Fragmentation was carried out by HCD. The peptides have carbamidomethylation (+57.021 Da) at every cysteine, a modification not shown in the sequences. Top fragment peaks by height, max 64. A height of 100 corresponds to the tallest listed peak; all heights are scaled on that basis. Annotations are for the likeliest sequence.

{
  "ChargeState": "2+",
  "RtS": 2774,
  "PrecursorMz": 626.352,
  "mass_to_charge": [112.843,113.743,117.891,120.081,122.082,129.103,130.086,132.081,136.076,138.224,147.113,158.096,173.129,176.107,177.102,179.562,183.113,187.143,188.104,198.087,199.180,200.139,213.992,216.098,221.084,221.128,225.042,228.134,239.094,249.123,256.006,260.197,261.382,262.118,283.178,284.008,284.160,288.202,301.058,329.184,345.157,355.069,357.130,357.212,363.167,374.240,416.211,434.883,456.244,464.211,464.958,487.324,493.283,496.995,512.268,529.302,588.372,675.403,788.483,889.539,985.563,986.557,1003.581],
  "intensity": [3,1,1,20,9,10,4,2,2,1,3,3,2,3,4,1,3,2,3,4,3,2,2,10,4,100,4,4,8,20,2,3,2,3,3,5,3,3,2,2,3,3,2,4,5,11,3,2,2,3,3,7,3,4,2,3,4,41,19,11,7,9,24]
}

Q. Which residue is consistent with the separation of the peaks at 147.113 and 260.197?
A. Taking the difference yields 113.084, in agreement with leucine or isoleucine (L/I), residue mass 113.084.

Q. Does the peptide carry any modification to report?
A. No, nothing to report.

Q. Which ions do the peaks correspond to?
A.
ion	m/z
y1 +K	147.113
y2 +L	260.197
y3 +N	374.240
y4 +I	487.324
y5 +T	588.372
y6 +S	675.403
y7 +L	788.483
y8 +T	889.539
y9 +N	1003.581
b2 +TF	249.123
b3 +N	363.167
b4 +T	464.211
y1-H2O	129.103
y1-NH3	130.086
y3-NH3	357.212
y9-H2O	985.563
y9-NH3	986.557
y9-H2O^2+	493.283
b3-H2O	345.157
a2	221.128
internal NT-CO	188.104
internal NT-H2O	198.087
internal IN-CO	200.139
internal NT	216.098
internal IN	228.134
internal FN	262.118
internal NTL	329.184
internal NTLS	416.211
imm. F	120.081

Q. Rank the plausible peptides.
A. TFNTLSTINLK [0.99]

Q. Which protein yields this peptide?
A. Ras-like protein family member 12 (RASL12, Q9NYN1), residues 220 to 230.

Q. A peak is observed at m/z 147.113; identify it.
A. m/z 147.113 is y1: the last residue (K), charge 1+.